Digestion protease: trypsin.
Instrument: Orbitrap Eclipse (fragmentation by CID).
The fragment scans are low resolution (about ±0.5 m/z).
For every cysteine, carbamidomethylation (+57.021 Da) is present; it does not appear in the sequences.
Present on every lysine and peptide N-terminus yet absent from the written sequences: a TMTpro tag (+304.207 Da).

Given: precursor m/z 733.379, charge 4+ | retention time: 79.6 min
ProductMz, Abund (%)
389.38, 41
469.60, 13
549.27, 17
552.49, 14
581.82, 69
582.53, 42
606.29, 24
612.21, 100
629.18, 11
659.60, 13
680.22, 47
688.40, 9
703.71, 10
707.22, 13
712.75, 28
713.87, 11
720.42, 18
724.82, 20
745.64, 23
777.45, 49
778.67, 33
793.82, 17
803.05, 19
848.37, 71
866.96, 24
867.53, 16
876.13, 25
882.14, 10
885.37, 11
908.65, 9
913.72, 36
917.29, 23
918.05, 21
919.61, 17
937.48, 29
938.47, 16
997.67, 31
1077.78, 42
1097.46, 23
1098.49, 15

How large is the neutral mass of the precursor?
The value is 2929.487 Da, the product of (m/z − 1.00728) and 4.

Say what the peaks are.
389.38 = y3; 552.49 = y4; 777.45 = y6; 937.48 = y7; 1097.46 = y8; 885.37 = y14^2; 581.82 = b4^2; 745.64 = b7^2; 803.05 = b8^2; 866.96 = b9^2; 997.67 = b11^2; 1077.78 = b12^2; 908.65 = b10-H2O^2; 549.27 = b2-H2O or y8^2; 680.22 = y5 or b6^2; 938.47 = y7 iso1; 1098.49 = y8 iso1

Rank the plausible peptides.
YVYKPVMDQTCCPQYTIR 0.99

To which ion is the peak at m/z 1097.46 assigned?
At m/z 1097.46: y8, corresponding to the last 8 residues (CCPQYTIR), charge 1+.

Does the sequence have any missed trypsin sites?
No missed cleavages.

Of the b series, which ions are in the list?
b4, b7, b8, b9, b11 and b12.

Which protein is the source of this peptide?
Arginyl-tRNA--protein transferase 1 (Ate1, Q9Z2A5), residues 61 to 78.